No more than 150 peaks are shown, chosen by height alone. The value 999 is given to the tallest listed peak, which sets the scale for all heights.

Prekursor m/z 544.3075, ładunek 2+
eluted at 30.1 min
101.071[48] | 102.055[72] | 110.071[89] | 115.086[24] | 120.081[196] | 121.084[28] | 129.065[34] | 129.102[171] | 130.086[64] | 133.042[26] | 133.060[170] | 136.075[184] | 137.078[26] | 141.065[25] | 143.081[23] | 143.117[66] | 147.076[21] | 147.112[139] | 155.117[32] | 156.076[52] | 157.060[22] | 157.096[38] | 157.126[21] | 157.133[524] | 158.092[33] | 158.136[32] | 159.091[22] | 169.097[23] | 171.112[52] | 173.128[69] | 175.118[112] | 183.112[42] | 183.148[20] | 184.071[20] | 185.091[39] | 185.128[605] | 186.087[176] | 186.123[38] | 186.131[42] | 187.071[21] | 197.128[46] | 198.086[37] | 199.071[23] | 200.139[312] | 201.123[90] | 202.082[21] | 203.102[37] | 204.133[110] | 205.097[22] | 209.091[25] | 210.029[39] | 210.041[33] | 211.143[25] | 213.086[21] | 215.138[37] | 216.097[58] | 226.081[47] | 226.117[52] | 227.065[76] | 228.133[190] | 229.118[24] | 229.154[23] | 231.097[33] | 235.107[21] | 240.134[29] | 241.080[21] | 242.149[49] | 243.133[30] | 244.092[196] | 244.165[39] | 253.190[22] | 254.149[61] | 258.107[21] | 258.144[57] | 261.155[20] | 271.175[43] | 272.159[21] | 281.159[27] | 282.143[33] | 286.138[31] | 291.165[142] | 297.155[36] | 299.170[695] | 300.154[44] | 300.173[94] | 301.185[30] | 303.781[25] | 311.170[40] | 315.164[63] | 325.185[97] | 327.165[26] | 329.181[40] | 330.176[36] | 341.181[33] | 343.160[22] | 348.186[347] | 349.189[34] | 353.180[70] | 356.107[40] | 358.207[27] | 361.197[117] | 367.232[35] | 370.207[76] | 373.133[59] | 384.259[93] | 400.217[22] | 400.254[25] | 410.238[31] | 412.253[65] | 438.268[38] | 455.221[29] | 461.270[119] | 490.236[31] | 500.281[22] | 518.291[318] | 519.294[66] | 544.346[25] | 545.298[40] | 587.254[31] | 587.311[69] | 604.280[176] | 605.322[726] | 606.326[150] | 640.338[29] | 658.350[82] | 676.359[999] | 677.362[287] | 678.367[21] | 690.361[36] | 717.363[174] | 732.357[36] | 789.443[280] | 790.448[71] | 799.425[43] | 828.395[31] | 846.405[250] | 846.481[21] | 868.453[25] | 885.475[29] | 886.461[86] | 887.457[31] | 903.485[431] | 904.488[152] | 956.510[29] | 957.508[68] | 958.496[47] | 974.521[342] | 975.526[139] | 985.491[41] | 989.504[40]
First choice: IANLASGLGSGK
Probability correct: 99%
Mods: none | Molecular formula: C46H82N14O16 | Precursor error: -2.6 ppm | Share of listed intensity explained: 67% | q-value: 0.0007 | Protein: Sodium/potassium-transporting ATPase subunit alpha (LOC116297980, A0A6P8IAD9) | Order taken from the database: none
Explained peaks: 676.359 y8; 605.322 y7; 299.170 b3; 185.128 b2; 157.133 a2; 903.485 y10; 348.186 y4; 974.521 y11; 518.291 y6; 200.139 int(NL-CO); 677.362 y8 iso1; 789.443 y9; 228.133 int(NL); 186.087 int(AN); 129.102 y1-H2O; 904.488 y10 iso1; 606.326 y7 iso1; 291.165 y3; 975.526 y11 iso1; 147.112 y1; 461.270 y5; 204.133 y2; 300.173 b3 iso1; 384.259 a4; 886.461 y10-NH3; 658.350 y8-H2O; 370.207 int(ANLA); 790.448 y9 iso1; 587.311 y7-H2O; 519.294 y6 iso1; 143.117 int(GL-CO); 412.253 b4; 130.086 y1-NH3; 315.164 int(SGLG); 254.149 int(LAS-H2O); 216.097 int(ASG); 258.144 int(SGL); 171.112 int(GL); 271.175 a3; 186.131 b2 iso1; 329.181 int(LASG); 186.123 y2-H2O; 198.086 int(ASG-H2O); 330.176 y4-H2O; 349.189 y4 iso1; 282.143 b3-NH3; 158.092 int(AN-CO); 158.136 a2 iso1; 887.457 y10-NH3 iso1; 240.134 int(SGL-H2O); 885.475 y10-H2O; 956.510 y11-H2O; 281.159 b3-H2O; 500.281 y6-H2O; 272.159 int(LAS); 678.367 y8 iso2; 202.082 int(GSG); 184.071 int(GSG-H2O)

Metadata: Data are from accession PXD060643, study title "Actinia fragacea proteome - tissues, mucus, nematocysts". Taxon: Actinia fragacea. Enzyme: trypsin. Note that the data were acquired on Q Exactive HF with HCD fragmentation.